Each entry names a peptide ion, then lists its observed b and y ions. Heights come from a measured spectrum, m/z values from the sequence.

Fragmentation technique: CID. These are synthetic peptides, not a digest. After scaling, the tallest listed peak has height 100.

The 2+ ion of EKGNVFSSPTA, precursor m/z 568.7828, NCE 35
191.103 / 4 (y2);
258.145 / 3 (b2);
288.155 / 63 (y3);
315.166 / 1 (b3);
375.187 / 33 (y4);
381.693 / 2 (b7²⁺);
425.209 / 1 (b8²⁺);
429.209 / 9 (b4);
462.219 / 38 (y5);
473.735 / 4 (b9²⁺);
504.261 / 5 (y10²⁺);
524.259 / 26 (b10²⁺);
528.278 / 44 (b5);
609.288 / 100 (y6);
675.346 / 39 (b6);
708.356 / 9 (y7);
762.378 / 29 (b7);
822.399 / 3 (y8);
849.410 / 43 (b8);
879.421 / 10 (y9);
946.463 / 2 (b9);
1007.516 / 3 (y10)

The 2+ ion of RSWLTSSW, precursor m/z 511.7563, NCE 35
205.097 / 62 (y1);
244.140 / 6 (b2);
292.129 / 28 (y2);
379.161 / 31 (y3);
409.711 / 5 (b7²⁺);
430.220 / 8 (b3);
480.209 / 41 (y4);
543.304 / 41 (b4);
593.293 / 6 (y5);
644.352 / 56 (b5);
731.383 / 31 (b6);
779.372 / 19 (y6);
818.416 / 100 (b7)

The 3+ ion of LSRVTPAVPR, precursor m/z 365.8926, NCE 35
175.119 / 1 (y1);
201.123 / 1 (b2);
270.169 / 100 (y5²⁺);
272.172 / 25 (y2);
279.174 / 27 (b5²⁺);
320.692 / 2 (y6²⁺);
327.700 / 7 (b6²⁺);
357.224 / 2 (b3);
371.240 / 11 (y3);
412.753 / 16 (b8²⁺);
442.277 / 10 (y4);
448.277 / 3 (y8²⁺);
456.293 / 2 (b4);
491.793 / 5 (y9²⁺);
539.330 / 30 (y5);
557.341 / 31 (b5);
725.430 / 4 (b7)

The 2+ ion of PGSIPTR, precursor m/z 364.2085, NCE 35
155.081 / 3 (b2);
175.119 / 4 (y1);
242.114 / 4 (b3);
276.167 / 2 (y2);
315.682 / 13 (y6²⁺);
355.198 / 37 (b4);
373.219 / 18 (y3);
452.250 / 100 (b5);
486.303 / 6 (y4);
573.336 / 10 (y5);
630.357 / 10 (y6)

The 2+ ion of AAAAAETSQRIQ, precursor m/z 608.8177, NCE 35
214.119 / 3 (b3);
260.160 / 14 (y2);
285.156 / 6 (b4);
356.193 / 9 (b5);
416.262 / 27 (y3);
466.743 / 3 (y8²⁺);
479.241 / 50 (b10²⁺);
485.235 / 14 (b6);
502.262 / 8 (y9²⁺);
535.783 / 34 (b11²⁺);
537.781 / 10 (y10²⁺);
544.320 / 18 (y4);
573.299 / 5 (y11²⁺);
586.283 / 20 (b7);
631.352 / 24 (y5);
673.315 / 7 (b8);
732.400 / 26 (y6);
801.374 / 15 (b9);
861.442 / 18 (y7);
932.480 / 14 (y8);
957.475 / 42 (b10);
1003.517 / 2 (y9);
1070.559 / 100 (b11)

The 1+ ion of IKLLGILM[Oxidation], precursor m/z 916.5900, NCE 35
279.137 / 3 (y2);
355.270 / 3 (b3);
392.221 / 2 (y3);
449.243 / 5 (y4);
468.354 / 5 (b4);
525.376 / 26 (b5);
562.327 / 12 (y5);
638.460 / 84 (b6);
675.411 / 18 (y6);
751.544 / 100 (b7);
803.506 / 7 (y7)

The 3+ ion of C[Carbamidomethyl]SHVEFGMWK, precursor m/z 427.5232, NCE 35
147.113 / 7 (y1);
232.620 / 5 (y3²⁺);
242.602 / 8 (b4²⁺);
248.070 / 2 (b2);
261.131 / 9 (y4²⁺);
307.124 / 64 (b5²⁺);
333.192 / 32 (y2);
334.665 / 49 (y5²⁺);
380.658 / 25 (b6²⁺);
385.129 / 37 (b3);
399.186 / 38 (y6²⁺);
409.169 / 29 (b7²⁺);
448.720 / 11 (y7²⁺);
464.233 / 26 (y3);
474.689 / 7 (b8²⁺);
484.197 / 24 (b4);
517.250 / 10 (y8²⁺);
521.254 / 100 (y4);
560.766 / 17 (y9²⁺);
567.728 / 3 (b9²⁺);
613.240 / 43 (b5);
668.323 / 93 (y5);
760.308 / 5 (b6);
797.365 / 15 (y6);
817.330 / 5 (b7);
896.433 / 2 (y7);
948.370 / 11 (b8)

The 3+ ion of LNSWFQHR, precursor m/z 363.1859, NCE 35
175.119 / 4 (y1);
228.134 / 16 (b2);
294.156 / 3 (y4²⁺);
312.178 / 3 (y2);
315.166 / 20 (b3);
387.196 / 8 (y5²⁺);
430.712 / 100 (y6²⁺);
440.236 / 4 (y3);
487.733 / 43 (y7²⁺);
587.305 / 3 (y4)